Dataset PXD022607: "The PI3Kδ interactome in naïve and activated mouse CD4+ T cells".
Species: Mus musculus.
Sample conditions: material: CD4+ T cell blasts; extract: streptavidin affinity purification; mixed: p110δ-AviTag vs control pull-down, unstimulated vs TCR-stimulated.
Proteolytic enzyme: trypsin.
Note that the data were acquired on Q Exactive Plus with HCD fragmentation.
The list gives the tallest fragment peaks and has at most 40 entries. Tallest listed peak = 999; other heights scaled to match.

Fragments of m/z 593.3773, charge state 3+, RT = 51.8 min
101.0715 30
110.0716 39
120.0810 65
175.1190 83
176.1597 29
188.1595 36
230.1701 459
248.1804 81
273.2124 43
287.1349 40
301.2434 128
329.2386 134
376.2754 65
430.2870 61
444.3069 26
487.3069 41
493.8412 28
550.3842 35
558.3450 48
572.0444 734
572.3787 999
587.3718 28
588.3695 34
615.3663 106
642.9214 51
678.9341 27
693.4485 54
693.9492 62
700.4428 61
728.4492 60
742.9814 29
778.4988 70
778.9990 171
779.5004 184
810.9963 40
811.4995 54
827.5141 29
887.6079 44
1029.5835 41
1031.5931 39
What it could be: {"[+229.1629]-VTGQIVAM[+15.9949]K[+229.1629]K[+229.1629]": "90%"}
Modified residues: a TMT 6/10/11-plex tag on the N-terminus, oxidation on M8, a TMT 6/10/11-plex tag on K9 and a TMT 6/10/11-plex tag on K10; Chemical formula: C71[13C]12H147N16[15N]3O20S; Calculated monoisotopic mass: 1777.1104 Da; Precursor error: -0.2 ppm; Cleavages seen: 7 of 9; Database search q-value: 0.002; Protein's organism: Mus musculus; Residues whose order the peaks leave open: A7-K9
Explained peaks: y1 376.2754; b1 329.2386; b2 430.2870; b3 487.3069; b4 615.3663; b5 728.4492; b6 827.5141; y4-CH4SO 887.6079; a1 301.2434; p-CH4SO 3+ 572.0444; p-H2O 3+ 587.3718; imm. Q 101.0715; tag ion 230.1701; p-CH4SO 3+ 13C 572.3787